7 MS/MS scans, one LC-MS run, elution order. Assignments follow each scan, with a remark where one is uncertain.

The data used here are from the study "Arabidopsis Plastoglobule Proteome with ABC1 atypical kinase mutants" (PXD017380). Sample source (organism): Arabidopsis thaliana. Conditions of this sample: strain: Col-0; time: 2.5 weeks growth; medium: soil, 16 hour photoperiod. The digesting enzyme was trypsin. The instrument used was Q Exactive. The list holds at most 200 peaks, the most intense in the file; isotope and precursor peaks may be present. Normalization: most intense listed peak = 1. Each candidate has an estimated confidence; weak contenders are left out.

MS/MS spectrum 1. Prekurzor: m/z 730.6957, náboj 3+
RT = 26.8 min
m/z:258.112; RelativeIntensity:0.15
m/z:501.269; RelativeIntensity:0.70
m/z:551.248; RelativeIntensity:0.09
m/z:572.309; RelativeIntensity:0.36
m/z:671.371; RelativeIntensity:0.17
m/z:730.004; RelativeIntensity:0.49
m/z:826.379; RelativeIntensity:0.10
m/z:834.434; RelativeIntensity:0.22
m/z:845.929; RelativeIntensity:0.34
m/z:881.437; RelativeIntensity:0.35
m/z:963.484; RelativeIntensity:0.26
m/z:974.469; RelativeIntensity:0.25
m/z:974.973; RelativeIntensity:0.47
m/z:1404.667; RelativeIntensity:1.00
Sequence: ELGEASAKPSEQEYVAPEQK
Estimated confidence: 0.90
Measured neutral mass: 2189.065 Da | Order taken from the database: E1-L2, G3-E4, S6-K8, P9-Q12, P17-K20
Peak annotations:
y4 501.269
y5 572.309
y6 671.371
y7 834.434
y15++ 845.929
y16++ 881.437
y8 963.484
y18++ 974.469
y18++ iso1 974.973
y12 1404.667

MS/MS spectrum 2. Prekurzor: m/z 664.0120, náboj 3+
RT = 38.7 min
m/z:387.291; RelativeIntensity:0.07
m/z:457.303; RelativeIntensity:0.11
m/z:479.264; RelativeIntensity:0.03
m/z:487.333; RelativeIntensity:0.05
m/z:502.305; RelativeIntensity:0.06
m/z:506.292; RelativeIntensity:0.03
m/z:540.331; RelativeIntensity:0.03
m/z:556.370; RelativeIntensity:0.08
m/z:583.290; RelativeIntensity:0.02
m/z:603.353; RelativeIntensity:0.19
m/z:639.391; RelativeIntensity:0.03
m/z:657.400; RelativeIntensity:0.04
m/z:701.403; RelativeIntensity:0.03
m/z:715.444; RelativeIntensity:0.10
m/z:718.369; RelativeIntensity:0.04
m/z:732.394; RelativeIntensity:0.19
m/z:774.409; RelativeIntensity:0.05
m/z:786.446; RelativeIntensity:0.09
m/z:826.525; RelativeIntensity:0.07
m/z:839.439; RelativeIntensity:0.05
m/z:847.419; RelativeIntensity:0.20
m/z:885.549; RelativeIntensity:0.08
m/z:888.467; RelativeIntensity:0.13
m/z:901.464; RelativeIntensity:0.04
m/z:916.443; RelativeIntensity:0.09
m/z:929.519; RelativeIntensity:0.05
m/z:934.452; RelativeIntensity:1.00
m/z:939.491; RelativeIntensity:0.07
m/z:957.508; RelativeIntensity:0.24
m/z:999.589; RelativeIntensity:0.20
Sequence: VPFIVTENGVSDETDVIR
Estimated confidence: 0.90
Measured neutral mass: 1989.014 Da | Order taken from the database: V1-T6, N8-G9, D15-R18
Peak annotations:
y4 502.305
y5 603.353
b6-H2O 639.391
b6 657.400
y6 732.394
b7 786.446
y7 847.419
y8-H2O 916.443
a9 929.519
y8 934.452
b9-H2O 939.491
b9 957.508

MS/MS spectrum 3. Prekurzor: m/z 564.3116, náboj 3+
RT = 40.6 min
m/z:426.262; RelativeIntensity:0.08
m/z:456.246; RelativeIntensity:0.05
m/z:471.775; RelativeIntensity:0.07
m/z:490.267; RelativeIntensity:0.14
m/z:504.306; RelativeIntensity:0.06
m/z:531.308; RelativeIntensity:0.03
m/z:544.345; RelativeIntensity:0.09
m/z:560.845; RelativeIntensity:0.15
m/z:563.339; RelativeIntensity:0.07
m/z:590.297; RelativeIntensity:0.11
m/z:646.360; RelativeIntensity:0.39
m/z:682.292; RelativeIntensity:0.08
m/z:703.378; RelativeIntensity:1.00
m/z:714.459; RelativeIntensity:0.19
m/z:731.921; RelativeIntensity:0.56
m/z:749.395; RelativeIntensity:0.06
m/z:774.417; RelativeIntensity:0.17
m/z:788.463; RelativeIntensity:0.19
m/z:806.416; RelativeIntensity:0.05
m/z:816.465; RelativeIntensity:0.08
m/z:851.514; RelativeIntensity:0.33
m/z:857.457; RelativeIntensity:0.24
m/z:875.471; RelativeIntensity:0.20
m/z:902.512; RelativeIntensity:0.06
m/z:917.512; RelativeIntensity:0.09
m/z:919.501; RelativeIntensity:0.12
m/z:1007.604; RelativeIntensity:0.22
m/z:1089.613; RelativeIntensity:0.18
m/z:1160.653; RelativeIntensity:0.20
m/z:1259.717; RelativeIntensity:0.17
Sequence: KFQDALATLGGVLDSR
Estimated confidence: 0.90
Measured neutral mass: 1689.913 Da | Order taken from the database: K1-A5, L9-G10, G11-V12, L13-R16
Peak annotations:
y4 490.267
b5 590.297
y6 646.360
b6 703.378
b7 774.417
y8 816.465
b8-H2O 857.457
b8 875.471
y9 917.512

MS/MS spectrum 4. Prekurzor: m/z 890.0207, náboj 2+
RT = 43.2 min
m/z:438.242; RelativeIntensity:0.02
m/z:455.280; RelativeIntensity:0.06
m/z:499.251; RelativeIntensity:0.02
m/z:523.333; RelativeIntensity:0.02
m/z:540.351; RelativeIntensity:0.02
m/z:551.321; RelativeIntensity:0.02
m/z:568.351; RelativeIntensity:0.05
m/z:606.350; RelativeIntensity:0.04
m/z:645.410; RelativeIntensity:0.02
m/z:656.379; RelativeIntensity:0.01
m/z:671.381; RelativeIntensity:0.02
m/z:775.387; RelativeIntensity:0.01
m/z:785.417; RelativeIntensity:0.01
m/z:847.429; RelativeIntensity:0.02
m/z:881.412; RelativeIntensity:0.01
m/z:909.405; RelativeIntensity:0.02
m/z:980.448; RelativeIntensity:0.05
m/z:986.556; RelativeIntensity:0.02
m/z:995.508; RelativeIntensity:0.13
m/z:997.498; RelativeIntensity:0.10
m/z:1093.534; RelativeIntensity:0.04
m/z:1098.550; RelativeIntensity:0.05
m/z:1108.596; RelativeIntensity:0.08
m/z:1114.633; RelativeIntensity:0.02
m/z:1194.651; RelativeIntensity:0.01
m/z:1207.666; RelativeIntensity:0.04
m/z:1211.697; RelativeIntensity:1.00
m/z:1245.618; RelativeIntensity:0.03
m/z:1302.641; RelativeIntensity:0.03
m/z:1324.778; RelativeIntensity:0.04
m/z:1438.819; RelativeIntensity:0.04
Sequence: LNLNIPQNNIFLLPR
Estimated confidence: 0.90
Measured neutral mass: 1778.027 Da | Order taken from the database: L1-L3, Q7-I10, F11-R15
Peak annotations:
a5 540.351
b5-NH3 551.321
b5 568.351
y10++ 606.350
y5 645.410
y9 1114.633
y10 1211.697
y11 1324.778
y12 1438.819

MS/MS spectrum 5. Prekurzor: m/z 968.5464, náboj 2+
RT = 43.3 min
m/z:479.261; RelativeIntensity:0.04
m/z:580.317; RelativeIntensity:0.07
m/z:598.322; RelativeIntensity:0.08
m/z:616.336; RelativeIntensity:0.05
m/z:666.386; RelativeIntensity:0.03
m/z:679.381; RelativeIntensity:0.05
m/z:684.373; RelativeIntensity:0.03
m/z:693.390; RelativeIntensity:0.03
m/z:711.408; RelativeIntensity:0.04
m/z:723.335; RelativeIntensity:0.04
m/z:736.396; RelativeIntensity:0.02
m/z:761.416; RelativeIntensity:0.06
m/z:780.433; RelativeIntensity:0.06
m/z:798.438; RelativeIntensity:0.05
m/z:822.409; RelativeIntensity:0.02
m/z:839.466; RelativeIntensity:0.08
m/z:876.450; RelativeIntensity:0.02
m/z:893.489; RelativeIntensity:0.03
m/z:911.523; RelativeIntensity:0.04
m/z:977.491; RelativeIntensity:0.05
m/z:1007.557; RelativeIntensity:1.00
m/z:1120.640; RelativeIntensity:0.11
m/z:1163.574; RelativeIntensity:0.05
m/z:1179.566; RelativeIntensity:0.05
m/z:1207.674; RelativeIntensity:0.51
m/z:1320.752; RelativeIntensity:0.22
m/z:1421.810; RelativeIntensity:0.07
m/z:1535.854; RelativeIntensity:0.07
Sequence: SLLSNTISLPAPLIEDPR
Estimated confidence: 0.90
Measured neutral mass: 1935.078 Da | Order taken from the database: S1-S4, P10-A11, P12-R18
Peak annotations:
b6-H2O 598.322
b6 616.336
y13++ 711.408
b8-H2O 798.438
y7 839.466
b9-H2O 911.523
y9 1007.557
y10 1120.640
y11 1207.674
y12 1320.752
y13 1421.810
y14 1535.854

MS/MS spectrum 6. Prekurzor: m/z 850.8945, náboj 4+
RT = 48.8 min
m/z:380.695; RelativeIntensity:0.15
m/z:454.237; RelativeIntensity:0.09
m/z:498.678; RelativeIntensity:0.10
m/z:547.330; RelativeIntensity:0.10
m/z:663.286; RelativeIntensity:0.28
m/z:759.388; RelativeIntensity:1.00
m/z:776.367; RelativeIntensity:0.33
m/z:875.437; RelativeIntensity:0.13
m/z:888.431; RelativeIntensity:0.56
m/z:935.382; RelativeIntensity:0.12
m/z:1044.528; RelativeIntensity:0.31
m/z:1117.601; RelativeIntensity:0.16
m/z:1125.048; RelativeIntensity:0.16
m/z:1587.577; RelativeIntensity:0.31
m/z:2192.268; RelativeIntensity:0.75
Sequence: AAMM[Oxidation]ELIVDLDDEVM[Oxidation]ENYLEGVEPDEATVK
Estimated confidence: 0.30
Next best: AAM[Oxidation]MELIVDLDDEVM[Oxidation]ENYLEGVEPDEATVK 0.25; something unlisted 0.45
Measured neutral mass: 3399.549 Da
Peak annotations under the best match:
b6 663.286
y7 759.388
b7 776.367
b8 875.437
y8 888.431
y10 1044.528

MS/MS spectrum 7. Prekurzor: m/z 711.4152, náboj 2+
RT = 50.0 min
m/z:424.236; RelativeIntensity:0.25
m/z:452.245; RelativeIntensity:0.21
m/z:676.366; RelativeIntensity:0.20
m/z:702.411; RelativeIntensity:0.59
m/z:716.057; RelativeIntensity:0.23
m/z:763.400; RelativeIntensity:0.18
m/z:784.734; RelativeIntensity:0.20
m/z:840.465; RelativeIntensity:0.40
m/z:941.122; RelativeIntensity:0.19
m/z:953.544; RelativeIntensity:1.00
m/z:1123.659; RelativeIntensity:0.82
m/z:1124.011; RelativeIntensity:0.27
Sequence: QGLGLLELLFYR
Estimated confidence: 0.90
Measured neutral mass: 1420.816 Da | Order taken from the database: Q1-L3, G4-L5, E7-R12
Peak annotations:
b5-NH3 452.245
parent-H2O++ 702.411
y6 840.465
y7 953.544
y9 1123.659